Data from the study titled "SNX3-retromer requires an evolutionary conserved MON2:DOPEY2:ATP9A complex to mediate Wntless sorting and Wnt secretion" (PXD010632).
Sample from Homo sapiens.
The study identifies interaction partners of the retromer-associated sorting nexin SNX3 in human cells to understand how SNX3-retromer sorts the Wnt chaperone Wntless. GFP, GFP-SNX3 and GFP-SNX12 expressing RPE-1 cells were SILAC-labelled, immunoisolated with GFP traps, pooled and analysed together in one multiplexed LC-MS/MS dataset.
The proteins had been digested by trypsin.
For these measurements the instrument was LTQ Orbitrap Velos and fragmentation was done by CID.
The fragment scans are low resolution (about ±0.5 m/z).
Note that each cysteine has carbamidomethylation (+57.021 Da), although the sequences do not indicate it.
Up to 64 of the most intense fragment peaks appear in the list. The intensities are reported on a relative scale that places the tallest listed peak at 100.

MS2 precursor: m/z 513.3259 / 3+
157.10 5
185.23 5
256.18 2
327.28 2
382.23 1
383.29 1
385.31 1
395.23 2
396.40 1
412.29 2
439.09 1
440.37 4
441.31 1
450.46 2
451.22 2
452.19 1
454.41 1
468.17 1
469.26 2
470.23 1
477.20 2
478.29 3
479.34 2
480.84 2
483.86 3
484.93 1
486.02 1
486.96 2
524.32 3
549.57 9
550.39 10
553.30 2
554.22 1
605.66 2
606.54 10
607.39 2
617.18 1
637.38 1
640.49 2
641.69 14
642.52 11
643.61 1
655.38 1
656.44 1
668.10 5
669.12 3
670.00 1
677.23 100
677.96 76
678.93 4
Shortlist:
- AIAALISEK[Label:2H(4)]LETLR[Label:13C(6)] (confidence 99%)
Molecular formula: C62[13C]6H118[2H]4N18O21
Calculated mass: 1536.9484 Da
Precursor mass error: +4.8 ppm
Intensity explained: 48%
Organism: Homo sapiens
Measured neutral mass: 1536.956 Da
Residues whose order the peaks leave open: A1-I2, E8-L10, T12-R14
Matched peaks:
157.10 a2
185.23 b2
256.18 b3
327.28 b4
395.23 y3
440.37 b5
441.31 b5 M+1
524.32 y4
553.30 b6
606.54 y10(2+)
640.49 b7
641.69 y11(2+)
677.23 y12(2+)